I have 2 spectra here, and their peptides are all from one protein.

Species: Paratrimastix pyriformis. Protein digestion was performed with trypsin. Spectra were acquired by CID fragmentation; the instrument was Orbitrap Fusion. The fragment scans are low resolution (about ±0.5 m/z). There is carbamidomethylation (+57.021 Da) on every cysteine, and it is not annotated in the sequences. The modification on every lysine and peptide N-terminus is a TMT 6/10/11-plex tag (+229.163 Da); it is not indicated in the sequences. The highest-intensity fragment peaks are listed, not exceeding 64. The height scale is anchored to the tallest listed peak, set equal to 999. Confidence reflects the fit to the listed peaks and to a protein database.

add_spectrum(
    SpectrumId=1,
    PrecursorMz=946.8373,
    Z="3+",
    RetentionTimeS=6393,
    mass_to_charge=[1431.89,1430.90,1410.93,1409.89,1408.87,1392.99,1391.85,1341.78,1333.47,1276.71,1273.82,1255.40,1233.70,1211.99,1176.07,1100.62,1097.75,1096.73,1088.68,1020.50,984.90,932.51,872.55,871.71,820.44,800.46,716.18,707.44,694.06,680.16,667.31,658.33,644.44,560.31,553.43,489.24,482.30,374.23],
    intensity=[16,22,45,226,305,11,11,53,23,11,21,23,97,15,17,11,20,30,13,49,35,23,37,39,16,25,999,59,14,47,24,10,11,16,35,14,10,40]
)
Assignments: 374.23 -> y3 +AQR; 800.46 -> y7; 871.71 -> y8 +A; 1096.73 -> y10 +PQ; 1408.87 -> y13 +PTN; 707.44 -> b5; 553.43 -> b8(2+) +LER; 1430.90 -> b11 +PLD; 716.18 -> b11(2+); 984.90 -> b16(2+); 1020.50 -> b17(2+) +A; 1097.75 -> y10 iso1; 1409.89 -> y13 iso1; 1431.89 -> b11 iso1
Suggested sequence: TSAAFLERPLDPTNPQAPLTDAQR
ID confidence: 99%

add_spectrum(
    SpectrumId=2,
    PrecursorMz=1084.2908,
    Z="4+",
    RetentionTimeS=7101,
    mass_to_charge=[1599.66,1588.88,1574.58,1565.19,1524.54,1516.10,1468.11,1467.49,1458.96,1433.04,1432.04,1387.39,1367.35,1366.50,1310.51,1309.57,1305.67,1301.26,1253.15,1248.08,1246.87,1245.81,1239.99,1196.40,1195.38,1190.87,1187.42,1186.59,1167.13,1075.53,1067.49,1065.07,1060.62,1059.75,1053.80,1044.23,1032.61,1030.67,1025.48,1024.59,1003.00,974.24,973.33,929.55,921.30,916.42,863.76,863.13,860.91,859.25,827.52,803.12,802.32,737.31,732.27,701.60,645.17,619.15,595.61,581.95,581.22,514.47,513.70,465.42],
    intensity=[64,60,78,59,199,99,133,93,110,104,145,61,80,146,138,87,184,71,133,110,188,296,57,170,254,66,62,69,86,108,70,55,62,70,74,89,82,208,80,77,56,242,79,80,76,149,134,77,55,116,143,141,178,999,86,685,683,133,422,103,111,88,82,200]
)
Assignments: 619.15 -> y6; 732.27 -> y7 +L; 1075.53 -> y10 +TNQ; 1245.81 -> y12 +GL; 1588.88 -> y15 +NND; 921.30 -> y17(2+) +DH; 1059.75 -> y19(2+) +NY; 1195.38 -> y22(2+) +GTI; 1309.57 -> y24(2+) +ND; 1366.50 -> y25(2+) +L; 1432.04 -> y26(2+) +M; 1467.49 -> y27(2+) +A; 929.55 -> b4; 465.42 -> b4(2+); 513.70 -> b5(2+) +P; 595.61 -> b6(2+) +Y; 645.17 -> b7(2+) +V; 737.31 -> b9(2+) +LA; 802.32 -> b10(2+) +M; 859.25 -> b11(2+) +L; 1305.67 -> b19(2+); 1030.67 -> b23(3+); 701.60 -> b2 or b8(2+); 916.42 -> b20(3+) or b12(2+); 1246.87 -> y12 iso1
Suggested sequence: KNNNPYVLAMLNDGTINYDHNNDGLTNQLGGCVAR
ID confidence: 99%

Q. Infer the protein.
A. L-type lectin-like domain-containing protein (PAPYR_3401, A0ABQ8URN2).

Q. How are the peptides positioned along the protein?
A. KNNNPYVLAMLNDGTINYDHNNDGLTNQLGGCVAR (145-179), TSAAFLERPLDPTNPQAPLTDAQR (312-335).

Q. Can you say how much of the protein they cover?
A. Together they cover 59 out of 502 residues (12%).